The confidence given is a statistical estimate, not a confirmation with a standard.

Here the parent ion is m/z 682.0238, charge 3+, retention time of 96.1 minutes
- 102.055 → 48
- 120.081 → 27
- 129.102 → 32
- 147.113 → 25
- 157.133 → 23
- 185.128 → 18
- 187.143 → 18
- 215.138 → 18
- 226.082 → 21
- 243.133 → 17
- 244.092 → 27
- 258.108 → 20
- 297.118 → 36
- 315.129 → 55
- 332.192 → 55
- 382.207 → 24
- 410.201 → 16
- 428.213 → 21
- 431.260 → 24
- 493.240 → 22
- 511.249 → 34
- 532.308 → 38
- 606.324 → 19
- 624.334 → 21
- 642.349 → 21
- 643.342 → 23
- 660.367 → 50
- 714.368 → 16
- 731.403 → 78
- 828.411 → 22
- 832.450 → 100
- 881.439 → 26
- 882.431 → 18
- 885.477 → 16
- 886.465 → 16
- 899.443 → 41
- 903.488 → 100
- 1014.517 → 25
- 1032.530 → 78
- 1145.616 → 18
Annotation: y1 at 147.11; y3 at 332.19; y4 at 431.26; y5 at 532.31; y6 at 660.37; y7 at 731.40; y8 at 832.45; y9 at 903.49; y10 at 1032.53; y11 at 1145.62; b2 at 244.09; b3 at 315.13; b4 at 428.21; b6 at 642.35; b8 at 828.41; b9 at 899.44; y1-H2O at 129.10; y6-NH3 at 643.34; y9-H2O at 885.48; y9-NH3 at 886.47; y10-H2O at 1014.52; b2-H2O at 226.08; b3-H2O at 297.12; b4-H2O at 410.20; b5-H2O at 511.25; b6-H2O at 624.33; b9-H2O at 881.44; a1 at 102.06; int AI-CO at 157.13; int AI at 185.13; int IT-CO at 187.14; int IT at 215.14; int LE at 243.13; int GEA at 258.11
Suggested sequence: ENAITIGEALEATAQTVGQK (99%)
Molecular formula: C86H146N24O33
Precursor error: +0.6 ppm
Share of listed intensity explained: 90%
Measured neutral mass: 2043.050 Da

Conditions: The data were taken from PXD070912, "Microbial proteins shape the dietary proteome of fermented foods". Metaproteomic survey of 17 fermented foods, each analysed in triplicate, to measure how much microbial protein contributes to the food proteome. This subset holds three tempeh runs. Experimental condition: material: tempeh; extract: SDS lysate, S-Trap tryptic peptides. The digestion used trypsin. Fragmentation was carried out by HCD, with Orbitrap Exploris 480 as the instrument.